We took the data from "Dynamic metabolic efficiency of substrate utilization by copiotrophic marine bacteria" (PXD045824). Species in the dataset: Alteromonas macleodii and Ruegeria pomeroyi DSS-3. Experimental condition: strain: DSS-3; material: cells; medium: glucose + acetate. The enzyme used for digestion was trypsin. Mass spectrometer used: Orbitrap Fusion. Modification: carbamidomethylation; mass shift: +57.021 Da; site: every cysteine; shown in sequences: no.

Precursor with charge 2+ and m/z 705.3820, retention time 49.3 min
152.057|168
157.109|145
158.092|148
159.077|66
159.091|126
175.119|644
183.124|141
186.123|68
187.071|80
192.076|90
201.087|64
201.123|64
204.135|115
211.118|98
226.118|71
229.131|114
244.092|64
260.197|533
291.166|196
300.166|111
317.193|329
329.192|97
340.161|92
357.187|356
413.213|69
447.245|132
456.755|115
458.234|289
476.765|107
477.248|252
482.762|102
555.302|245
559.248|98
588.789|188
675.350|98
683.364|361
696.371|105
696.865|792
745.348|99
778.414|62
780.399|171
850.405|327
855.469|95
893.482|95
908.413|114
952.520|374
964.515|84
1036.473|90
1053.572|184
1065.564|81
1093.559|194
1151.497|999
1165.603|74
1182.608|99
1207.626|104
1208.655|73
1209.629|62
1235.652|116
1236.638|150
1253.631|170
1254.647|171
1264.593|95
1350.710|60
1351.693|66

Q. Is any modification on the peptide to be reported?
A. No, there is none to report.

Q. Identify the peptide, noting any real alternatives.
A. RAETPPQLAEAAR
Assignment confidence: 90%

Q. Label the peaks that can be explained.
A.
* 157.109 = y1-H2O
* 158.092 = y1-NH3
* 175.119 = y1
* 201.087 = int(AE)
* 211.118 = b2-NH3
* 226.118 = int(PQ)
* 229.131 = y2-NH3
* 300.166 = y3-NH3
* 317.193 = y3
* 329.192 = a3
* 340.161 = b3-NH3
* 357.187 = b3
* 447.245 = b8 2+
* 458.234 = b4
* 476.765 = y9 2+
* 482.762 = b9 2+
* 696.371 = prec-H2O 2+
* 696.865 = prec-NH3 2+
* 780.399 = b7
* 855.469 = y8
* 893.482 = b8
* 952.520 = y9
* 964.515 = b9
* 1053.572 = y10
* 1065.564 = a10
* 1093.559 = b10
* 1182.608 = y11
* 1235.652 = b12
* 1236.638 = y12-NH3
* 1253.631 = y12
Looks chimeric with: GEDTRVSYQDIK, 2+, precursor 705.85. Ions: b2 187.071, y2 260.197, b5 559.248, b7 745.348, b8 908.413, b9 1036.473, b10 1151.497